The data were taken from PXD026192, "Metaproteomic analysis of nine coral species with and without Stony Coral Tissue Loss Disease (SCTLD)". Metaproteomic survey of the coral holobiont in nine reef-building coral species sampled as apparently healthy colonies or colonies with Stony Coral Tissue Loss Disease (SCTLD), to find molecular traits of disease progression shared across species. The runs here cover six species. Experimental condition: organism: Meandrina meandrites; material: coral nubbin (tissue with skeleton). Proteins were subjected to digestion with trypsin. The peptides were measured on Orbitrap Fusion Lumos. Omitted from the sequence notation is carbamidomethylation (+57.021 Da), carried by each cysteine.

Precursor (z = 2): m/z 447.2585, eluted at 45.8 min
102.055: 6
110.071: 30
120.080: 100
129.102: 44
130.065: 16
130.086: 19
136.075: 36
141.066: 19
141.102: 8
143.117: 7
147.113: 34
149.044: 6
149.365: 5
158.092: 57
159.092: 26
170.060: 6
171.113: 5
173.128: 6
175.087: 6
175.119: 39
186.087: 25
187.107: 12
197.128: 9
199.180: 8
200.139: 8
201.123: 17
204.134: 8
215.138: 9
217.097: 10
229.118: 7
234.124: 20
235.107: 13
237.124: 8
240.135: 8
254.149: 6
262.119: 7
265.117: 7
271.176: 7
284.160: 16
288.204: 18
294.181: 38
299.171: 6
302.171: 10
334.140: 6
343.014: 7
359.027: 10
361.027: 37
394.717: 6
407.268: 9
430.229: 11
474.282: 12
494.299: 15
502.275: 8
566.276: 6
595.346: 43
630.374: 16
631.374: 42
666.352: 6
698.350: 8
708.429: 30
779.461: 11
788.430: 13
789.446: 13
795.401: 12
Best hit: NALTSLFK
Reliability: high, 99%
Elemental formula: C41H68N10O12
Calculated mass: 892.5018 Da
Matched intensity: 43%
Bonds covered: 7 of 7
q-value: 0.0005
Order taken from the database: none
Annotation:
- imm(F), 120.080
- y(1)-H2O, 129.102
- y(1)-NH3, 130.086
- y(1), 147.113
- a(2), 158.092
- b(2), 186.087
- a(3), 271.176
- int(LTS-H2O), 284.160
- y(2), 294.181
- b(3), 299.171
- int(LTS), 302.171
- y(3), 407.268
- y(4), 494.299
- y(5), 595.346
- y(6), 708.429
- y(7), 779.461